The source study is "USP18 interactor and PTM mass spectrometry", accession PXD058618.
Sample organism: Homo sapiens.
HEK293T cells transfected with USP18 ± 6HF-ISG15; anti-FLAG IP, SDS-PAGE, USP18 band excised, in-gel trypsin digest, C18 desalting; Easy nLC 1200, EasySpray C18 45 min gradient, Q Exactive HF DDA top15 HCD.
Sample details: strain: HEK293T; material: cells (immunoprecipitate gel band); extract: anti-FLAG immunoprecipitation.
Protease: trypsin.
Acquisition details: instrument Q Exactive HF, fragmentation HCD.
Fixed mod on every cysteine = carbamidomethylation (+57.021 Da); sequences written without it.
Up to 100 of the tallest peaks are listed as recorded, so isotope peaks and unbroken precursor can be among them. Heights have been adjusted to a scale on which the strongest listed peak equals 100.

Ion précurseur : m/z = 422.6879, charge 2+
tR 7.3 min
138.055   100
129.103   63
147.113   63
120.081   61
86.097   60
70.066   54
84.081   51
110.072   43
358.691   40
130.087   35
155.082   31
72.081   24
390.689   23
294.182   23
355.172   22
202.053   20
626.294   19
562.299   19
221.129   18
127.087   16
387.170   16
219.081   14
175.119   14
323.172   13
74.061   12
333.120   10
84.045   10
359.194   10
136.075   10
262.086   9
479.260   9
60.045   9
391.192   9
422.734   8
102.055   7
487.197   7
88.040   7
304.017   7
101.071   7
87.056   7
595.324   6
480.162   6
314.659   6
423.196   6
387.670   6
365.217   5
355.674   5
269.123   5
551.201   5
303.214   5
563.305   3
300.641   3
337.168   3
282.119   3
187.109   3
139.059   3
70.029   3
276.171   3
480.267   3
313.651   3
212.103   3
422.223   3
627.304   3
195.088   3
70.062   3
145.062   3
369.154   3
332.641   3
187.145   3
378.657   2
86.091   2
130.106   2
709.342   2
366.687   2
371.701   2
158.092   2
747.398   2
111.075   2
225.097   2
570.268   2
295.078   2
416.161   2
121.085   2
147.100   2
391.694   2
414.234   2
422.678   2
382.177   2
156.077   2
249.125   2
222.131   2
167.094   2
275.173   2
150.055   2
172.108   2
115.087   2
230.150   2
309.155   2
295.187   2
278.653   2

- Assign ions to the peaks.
  y1 at 147.11; y2 at 294.18; y3 at 365.22; y4 at 479.26; y5 at 626.29; y5 2+ at 313.65; y6 2+ at 387.17; b2 at 219.08; b4 at 480.16; b5 at 551.20; y1-H2O at 129.10; y1-NH3 at 130.09; y2-H2O at 276.17; y5-CH4SO at 562.30; y6-CH4SO 2+ at 355.17; y6-NH3 2+ at 378.66; b2-CH4SO at 155.08; b4-CH4SO at 416.16; b5-CH4SO at 487.20; p-CH4SO 2+ at 390.69; internal M[Oxidation]NA at 333.12; imm(K-NH3) at 84.08; imm(N) at 87.06; imm(F) at 120.08; imm(F) isotope at 121.09; y1-H2O isotope at 130.11; y2 isotope at 295.19; y6-CH4SO 2+ isotope at 355.67; y6 2+ isotope at 387.67; p-CH4SO 2+ isotope at 391.19; p-CH4SO 2+ 2nd isotope at 391.69; y4 isotope at 480.27; y5-CH4SO isotope at 563.31; y5 isotope at 627.30

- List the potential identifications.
  AM[Oxidation]M[Oxidation]NAFK (prob. 99%)

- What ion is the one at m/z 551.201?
  The peak at m/z 551.201 is the ion b5, which here means the first 5 residues (AMMNA), charge 1+.